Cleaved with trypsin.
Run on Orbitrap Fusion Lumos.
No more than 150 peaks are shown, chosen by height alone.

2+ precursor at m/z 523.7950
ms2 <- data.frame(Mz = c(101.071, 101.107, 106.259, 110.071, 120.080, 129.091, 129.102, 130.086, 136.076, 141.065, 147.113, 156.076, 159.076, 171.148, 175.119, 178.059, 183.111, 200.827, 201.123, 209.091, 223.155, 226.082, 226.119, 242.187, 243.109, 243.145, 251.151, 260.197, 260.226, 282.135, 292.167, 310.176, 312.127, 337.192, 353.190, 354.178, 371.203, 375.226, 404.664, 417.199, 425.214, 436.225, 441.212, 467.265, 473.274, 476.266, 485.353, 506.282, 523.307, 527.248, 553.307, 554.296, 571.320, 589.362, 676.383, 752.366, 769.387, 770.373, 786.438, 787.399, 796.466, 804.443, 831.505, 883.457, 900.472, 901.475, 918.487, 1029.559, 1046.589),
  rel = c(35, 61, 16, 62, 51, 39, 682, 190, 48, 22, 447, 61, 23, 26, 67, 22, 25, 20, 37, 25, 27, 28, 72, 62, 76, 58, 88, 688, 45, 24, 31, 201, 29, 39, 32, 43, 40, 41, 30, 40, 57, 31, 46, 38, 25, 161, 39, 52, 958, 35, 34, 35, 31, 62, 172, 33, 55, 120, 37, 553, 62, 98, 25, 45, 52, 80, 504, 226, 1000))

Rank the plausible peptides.
KNQSITDLK
Match confidence: confident

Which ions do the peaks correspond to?
147.113 (y1), 260.197 (y2), 375.226 (y3), 476.266 (y4), 589.362 (y5), 676.383 (y6), 804.443 (y7), 918.487 (y8), 243.145 (b2), 371.203 (b3), 571.320 (b5), 787.399 (b7), 900.472 (b8), 129.102 (y1-18), 130.086 (y1-17), 242.187 (y2-18), 786.438 (y7-18), 901.475 (y8-17), 226.119 (b2-17), 353.190 (b3-18), 354.178 (b3-17), 441.212 (b4-17), 553.307 (b5-18), 554.296 (b5-17), 769.387 (b7-18), 770.373 (b7-17), 883.457 (b8-17), 101.107 (a1), 1046.589 (parent), 183.111 (int. SI-18), 201.123 (int. SI), 243.109 (int. NQ), 417.199 (int. SITD), 101.071 (immonium Q)

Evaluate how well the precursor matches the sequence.
Calculated m/z 523.7957 implies an error of -1.3 ppm.

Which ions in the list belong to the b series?
b2, b3, b5, b7 and b8.

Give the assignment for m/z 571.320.
The signal at m/z 571.320 is annotated b5: the first 5 residues (KNQSI), charge 1+.